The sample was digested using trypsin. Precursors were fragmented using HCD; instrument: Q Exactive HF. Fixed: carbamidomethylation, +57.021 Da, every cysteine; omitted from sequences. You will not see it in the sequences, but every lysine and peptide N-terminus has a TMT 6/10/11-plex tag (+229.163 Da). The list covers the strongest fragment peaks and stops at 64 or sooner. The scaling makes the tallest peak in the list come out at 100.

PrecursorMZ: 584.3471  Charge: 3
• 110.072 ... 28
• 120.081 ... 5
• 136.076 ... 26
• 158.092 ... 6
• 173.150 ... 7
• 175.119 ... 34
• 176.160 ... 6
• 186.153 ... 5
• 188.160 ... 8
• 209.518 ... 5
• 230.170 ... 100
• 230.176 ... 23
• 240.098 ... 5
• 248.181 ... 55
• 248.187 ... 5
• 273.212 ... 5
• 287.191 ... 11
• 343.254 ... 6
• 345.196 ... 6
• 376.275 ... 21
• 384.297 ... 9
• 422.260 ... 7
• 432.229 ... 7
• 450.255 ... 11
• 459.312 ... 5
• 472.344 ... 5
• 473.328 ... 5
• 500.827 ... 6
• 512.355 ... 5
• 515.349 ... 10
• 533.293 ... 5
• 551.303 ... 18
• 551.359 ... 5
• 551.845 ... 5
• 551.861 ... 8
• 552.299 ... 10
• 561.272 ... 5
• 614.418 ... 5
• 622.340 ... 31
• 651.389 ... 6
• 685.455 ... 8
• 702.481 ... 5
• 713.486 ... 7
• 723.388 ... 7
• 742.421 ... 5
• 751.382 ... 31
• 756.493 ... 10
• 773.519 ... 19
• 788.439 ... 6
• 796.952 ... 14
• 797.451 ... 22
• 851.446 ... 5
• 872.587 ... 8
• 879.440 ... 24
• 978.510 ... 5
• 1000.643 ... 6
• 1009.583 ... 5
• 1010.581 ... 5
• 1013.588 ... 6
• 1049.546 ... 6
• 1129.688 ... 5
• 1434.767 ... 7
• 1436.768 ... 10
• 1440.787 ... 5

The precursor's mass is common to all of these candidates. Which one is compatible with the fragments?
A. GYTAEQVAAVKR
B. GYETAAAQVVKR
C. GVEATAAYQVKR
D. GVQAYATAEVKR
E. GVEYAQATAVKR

Selected: A, GYTAEQVAAVKR. Count of matched b and y ions: 16 for A, 7 for B, 2 for C, 2 for D and 4 for E.

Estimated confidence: 0.99
Peak identities:
- imm. Y, 136.08
- y1-NH3, 158.09
- y1, 175.12
- tag ion, 230.17
- b1, 287.19
- a2, 422.26
- b2, 450.26
- y7(2+), 500.83
- y2-NH3, 515.35
- b3-H2O, 533.29
- b3, 551.30
- y3-NH3, 614.42
- b4, 622.34
- y10(2+), 651.39
- y4-NH3, 685.46
- y4, 702.48
- a5, 723.39
- b5, 751.38
- y5-NH3, 756.49
- y5, 773.52
- a6, 851.45
- y6, 872.59
- b6, 879.44
- b7, 978.51
- y7, 1000.64
- b8, 1049.55
- y8, 1129.69